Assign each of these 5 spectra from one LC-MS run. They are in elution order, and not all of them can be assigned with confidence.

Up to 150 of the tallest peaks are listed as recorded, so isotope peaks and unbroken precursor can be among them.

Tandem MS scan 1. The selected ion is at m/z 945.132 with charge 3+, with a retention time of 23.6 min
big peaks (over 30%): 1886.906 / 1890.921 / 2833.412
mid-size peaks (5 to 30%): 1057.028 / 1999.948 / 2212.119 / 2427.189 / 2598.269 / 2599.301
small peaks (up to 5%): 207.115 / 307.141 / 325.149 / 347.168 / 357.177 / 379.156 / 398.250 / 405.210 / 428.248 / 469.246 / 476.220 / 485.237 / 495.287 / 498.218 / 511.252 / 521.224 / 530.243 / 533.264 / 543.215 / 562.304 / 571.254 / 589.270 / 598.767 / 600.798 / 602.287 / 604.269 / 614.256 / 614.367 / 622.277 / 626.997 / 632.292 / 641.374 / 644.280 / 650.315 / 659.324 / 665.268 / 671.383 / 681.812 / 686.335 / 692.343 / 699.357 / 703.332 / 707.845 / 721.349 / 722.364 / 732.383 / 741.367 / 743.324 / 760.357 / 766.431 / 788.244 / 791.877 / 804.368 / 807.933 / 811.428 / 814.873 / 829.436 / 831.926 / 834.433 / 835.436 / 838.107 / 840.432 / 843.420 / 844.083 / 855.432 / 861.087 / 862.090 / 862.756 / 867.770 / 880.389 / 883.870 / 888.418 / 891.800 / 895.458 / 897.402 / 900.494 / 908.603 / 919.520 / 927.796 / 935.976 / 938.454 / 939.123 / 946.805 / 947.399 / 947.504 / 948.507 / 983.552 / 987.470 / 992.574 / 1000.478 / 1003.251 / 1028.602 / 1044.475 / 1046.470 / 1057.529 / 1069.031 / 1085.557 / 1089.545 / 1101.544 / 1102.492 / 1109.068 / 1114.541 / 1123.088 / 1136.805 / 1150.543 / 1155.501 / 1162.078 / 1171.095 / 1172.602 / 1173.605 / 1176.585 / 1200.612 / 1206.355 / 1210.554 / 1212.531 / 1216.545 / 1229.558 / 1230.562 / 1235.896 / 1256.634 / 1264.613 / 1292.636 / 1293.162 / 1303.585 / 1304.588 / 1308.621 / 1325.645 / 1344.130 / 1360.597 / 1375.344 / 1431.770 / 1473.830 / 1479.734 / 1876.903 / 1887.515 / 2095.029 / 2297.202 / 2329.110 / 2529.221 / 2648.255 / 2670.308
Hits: {"YAATSQVLLPSKDVMQGTDEH[Carbamidomethyl]VVC[Carbamidomethyl]K": "45%", "YAATSQVLLPSK[Carbamidomethyl]DVMQGTDEHVVC[Carbamidomethyl]K": "15%", "YAATSQVLLPSKD[Carbamidomethyl]VMQGTDEHVVC[Carbamidomethyl]K": "10%"}
Matched peaks under the best match: a2+ (207.12), y2+ (307.14), int. SQVL (428.25), b5-H2O+ (476.22), b6-H2O+ (604.27), b6+ (622.28), y5+ (699.36), b7-H2O+ (703.33), b7+ (721.35), b8+ (834.43), b8+ 13C (835.44), y22+++ (843.42), b17++ (895.46), a9+ (919.52), prec-H2O+++ (939.12), b9+ (947.50), b9+ 13C (948.51), y17++ (1000.48), y8+ (1044.48), y18++ (1057.03), y18++ 13C (1057.53), y20-NH3++ (1162.08), y10-NH3+ (1212.53), y10+ (1229.56), y10+ 13C (1230.56), y22++ (1264.61), b24++ (1344.13), y11+ (1360.60), b18+ (1890.92), y17+ (1999.95), y18-H2O+ (2095.03), y19+ (2212.12), b21+ (2329.11), y21+ (2427.19), y24+ (2670.31)

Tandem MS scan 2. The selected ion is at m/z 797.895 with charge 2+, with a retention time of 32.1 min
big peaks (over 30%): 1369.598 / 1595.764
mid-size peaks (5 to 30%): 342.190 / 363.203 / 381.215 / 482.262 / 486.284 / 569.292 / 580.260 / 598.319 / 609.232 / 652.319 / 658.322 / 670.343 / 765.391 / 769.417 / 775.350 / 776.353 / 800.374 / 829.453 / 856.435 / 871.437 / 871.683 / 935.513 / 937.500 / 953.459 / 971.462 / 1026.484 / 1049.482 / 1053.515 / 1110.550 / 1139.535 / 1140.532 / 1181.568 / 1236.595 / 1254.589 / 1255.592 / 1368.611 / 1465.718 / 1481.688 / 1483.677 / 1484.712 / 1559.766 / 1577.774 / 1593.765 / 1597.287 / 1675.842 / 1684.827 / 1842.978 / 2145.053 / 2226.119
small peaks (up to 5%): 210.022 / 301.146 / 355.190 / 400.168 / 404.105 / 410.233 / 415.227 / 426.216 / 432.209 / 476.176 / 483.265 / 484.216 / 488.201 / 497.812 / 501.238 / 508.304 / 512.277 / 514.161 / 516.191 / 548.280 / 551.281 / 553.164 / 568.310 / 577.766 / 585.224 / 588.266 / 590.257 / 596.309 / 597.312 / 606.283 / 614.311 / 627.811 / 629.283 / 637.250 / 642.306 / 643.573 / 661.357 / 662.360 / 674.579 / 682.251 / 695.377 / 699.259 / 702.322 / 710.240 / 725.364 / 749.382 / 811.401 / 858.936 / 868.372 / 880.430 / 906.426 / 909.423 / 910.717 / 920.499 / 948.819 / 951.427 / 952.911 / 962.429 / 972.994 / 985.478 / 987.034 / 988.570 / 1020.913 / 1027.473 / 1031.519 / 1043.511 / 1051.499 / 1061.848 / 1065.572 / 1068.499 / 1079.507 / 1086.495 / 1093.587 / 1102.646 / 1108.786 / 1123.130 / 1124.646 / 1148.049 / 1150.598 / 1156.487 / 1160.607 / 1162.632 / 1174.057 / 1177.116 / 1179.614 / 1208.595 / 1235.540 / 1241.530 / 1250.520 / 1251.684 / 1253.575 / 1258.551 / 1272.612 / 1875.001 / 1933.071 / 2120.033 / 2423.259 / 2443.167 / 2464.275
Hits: {"LLDNWD[Dehydrated]SVTSTFSK": "85%"}
Matched peaks: y3-H2O+ (363.20), y3+ (381.22), y4+ (482.26), y5-H2O+ (551.28), y5+ (569.29), y6-H2O+ (652.32), y6+ (670.34), y7+ (769.42), y8+ (856.44), y9+ (953.46), b9+ (1026.48), y10+ (1139.54), y10+ 13C (1140.53), y11+ (1253.58), y12+ (1368.61), y13+ (1481.69)

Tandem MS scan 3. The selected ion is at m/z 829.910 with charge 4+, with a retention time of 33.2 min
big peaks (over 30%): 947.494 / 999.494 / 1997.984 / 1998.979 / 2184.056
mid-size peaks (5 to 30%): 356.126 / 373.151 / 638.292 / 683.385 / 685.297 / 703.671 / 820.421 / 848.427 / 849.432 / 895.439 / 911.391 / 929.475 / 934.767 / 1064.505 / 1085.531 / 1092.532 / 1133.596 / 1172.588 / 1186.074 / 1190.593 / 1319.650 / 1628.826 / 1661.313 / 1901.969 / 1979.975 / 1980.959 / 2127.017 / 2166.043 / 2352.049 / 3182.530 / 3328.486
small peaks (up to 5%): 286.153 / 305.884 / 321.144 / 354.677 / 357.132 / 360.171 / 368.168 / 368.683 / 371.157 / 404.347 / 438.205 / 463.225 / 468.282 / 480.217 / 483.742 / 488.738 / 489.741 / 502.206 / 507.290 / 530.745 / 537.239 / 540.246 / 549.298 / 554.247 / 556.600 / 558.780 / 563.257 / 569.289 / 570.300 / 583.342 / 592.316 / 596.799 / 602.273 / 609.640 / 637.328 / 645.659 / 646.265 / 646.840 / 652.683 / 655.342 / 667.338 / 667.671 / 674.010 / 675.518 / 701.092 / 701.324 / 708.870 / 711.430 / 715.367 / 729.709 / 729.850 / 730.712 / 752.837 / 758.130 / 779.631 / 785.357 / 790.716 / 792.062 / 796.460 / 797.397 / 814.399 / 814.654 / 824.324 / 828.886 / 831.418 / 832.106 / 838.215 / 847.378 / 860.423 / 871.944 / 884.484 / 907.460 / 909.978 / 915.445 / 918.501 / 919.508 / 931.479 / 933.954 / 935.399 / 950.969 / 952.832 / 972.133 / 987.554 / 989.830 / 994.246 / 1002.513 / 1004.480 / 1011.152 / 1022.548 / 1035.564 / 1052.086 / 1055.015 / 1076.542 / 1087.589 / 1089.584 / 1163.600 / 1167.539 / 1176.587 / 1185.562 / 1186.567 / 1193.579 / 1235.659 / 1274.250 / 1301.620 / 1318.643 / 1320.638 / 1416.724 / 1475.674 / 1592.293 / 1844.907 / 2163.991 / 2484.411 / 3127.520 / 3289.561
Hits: {"VDHQTGPIVWGEPGTN[Deamidated]GQHAFYQLIHQGTK": "40%", "VDHQTGPIVWGEPGTNGQ[Deamidated]HAFYQLIHQGTK": "30%", "VDHQTGPIVWGEPGTNGQHAFYQ[Deamidated]LIHQGTK": "10%"}
Matched peaks under the best match: int. VW (286.15), b7++ (368.17), int. PGTN[Deamidated] (371.16), int. WGE (373.15), b4+ (480.22), b10-NH3++ (558.78), b5-H2O+ (563.26), y5+ (570.30), b6+ (638.29), y6+ (683.39), y21+++ (790.72), y7+ (796.46), b8+ (848.43), b8+ 13C (849.43), y15++ (871.94), b9-H2O+ (929.48), b9+ (947.49), y17++ (950.97), y18++ (999.49), y19-H2O++ (1055.02), y9+ (1087.59), y20++ (1092.53), b11-H2O+ (1172.59), y21++ (1185.56), b11+ (1190.59), b12-H2O+ (1301.62), b12+ (1319.65), y18-H2O+ (1979.98), y18+ (1997.98), y18+ 13C (1998.98), y19+ (2127.02), y20-H2O+ (2166.04), y20+ (2184.06)

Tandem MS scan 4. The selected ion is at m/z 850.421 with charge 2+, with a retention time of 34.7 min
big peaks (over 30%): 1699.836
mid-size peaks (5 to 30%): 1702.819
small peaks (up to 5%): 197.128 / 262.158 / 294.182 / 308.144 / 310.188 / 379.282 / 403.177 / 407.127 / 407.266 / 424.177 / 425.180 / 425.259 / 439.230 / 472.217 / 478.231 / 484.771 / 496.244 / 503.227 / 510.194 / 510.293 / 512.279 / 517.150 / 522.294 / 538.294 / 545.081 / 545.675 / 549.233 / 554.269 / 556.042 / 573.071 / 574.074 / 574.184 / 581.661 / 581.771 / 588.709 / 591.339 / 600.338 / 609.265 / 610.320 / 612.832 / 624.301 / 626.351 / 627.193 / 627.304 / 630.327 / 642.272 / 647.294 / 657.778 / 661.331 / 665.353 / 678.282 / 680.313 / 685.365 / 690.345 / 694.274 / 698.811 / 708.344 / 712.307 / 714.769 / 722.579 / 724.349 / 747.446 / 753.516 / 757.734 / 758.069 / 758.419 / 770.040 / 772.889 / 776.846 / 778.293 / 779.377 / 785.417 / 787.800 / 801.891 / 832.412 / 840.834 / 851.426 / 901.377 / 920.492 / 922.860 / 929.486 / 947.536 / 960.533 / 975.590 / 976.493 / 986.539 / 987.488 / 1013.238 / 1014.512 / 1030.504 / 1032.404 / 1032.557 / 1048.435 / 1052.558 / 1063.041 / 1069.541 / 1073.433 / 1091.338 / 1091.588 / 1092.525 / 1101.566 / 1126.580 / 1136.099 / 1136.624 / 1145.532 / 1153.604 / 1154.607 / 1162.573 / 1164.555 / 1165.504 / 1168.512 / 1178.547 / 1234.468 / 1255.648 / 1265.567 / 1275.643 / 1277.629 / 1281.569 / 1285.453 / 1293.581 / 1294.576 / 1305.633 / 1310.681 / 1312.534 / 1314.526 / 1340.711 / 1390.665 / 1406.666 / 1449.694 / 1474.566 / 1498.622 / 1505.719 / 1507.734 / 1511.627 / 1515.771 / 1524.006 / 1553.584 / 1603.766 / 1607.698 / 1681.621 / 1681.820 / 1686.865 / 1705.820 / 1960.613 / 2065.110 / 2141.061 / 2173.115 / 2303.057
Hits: {"PPVLDSDGSFFLYSR": "90%"}
Matched peaks: b3+ (294.18), b4+ (407.27), b5+ (522.29), y4+ (538.29), y11++ (647.29), y5+ (685.37), b7+ (724.35), y14++ (801.89), y8+ (976.49), y10+ (1178.55), b12+ (1275.64), y11+ (1293.58), y11+ 13C (1294.58), y12+ (1406.67), y13+ (1505.72), prec+ (1699.84)

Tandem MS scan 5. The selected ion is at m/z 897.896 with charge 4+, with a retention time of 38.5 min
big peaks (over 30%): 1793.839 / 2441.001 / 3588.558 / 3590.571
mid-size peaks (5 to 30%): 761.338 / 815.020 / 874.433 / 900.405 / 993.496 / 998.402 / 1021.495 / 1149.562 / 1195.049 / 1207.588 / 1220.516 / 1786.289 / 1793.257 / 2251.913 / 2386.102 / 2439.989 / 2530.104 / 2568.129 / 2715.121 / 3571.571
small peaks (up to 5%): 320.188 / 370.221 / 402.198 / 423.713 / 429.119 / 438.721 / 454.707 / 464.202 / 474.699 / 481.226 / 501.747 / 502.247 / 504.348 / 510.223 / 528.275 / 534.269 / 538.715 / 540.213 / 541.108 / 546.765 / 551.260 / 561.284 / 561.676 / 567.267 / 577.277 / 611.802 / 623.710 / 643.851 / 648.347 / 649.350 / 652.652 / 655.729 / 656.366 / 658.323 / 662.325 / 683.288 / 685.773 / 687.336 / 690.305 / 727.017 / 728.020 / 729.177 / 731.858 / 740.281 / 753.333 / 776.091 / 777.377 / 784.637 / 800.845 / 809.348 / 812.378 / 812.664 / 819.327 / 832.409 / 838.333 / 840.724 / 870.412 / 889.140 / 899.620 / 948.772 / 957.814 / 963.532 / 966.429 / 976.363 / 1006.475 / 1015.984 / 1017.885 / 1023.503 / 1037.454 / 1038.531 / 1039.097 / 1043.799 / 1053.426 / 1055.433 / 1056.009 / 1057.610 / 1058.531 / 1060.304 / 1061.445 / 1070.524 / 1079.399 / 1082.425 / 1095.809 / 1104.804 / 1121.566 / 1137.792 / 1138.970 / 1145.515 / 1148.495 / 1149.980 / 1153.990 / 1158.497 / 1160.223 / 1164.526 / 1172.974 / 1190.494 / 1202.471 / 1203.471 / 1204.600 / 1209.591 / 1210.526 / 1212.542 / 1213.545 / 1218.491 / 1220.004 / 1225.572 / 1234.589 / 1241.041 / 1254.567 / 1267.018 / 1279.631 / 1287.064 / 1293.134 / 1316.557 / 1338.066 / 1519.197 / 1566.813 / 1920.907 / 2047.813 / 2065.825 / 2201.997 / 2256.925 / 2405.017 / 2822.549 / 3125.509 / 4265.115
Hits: {"FRC[Carbamidomethyl]PEALFQPSFLGM[Oxidation]ESC[Carbamidomethyl]GIHETTFNSIMK, carrying a calcium ion in place of two protons (+37.947 Da) at an undetermined site": "40%"}
Matched peaks: b3+ (464.20), b8-H2O++ (502.25), b11-H2O++ (658.32), b5+ (690.31), b12-H2O++ (731.86), b6+ (761.34), b7+ (874.43), a8+ (993.50), y17++ (998.40), b8+ (1021.50), y9+ (1070.52), y28+++ (1095.81), a9+ (1121.57), b9+ (1149.56), y10+ (1207.59), y21++ (1220.52), b19-NH3+ (2251.91), y21+ (2439.99), y22+ (2568.13), y23+ (2715.12)

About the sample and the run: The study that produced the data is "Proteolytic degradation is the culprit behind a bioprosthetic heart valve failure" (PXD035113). The sample was prepared from Homo sapiens. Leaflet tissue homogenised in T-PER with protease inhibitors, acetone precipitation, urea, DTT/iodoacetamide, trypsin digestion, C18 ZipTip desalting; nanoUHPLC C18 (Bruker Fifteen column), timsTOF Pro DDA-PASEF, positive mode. The peptides result from digestion with trypsin.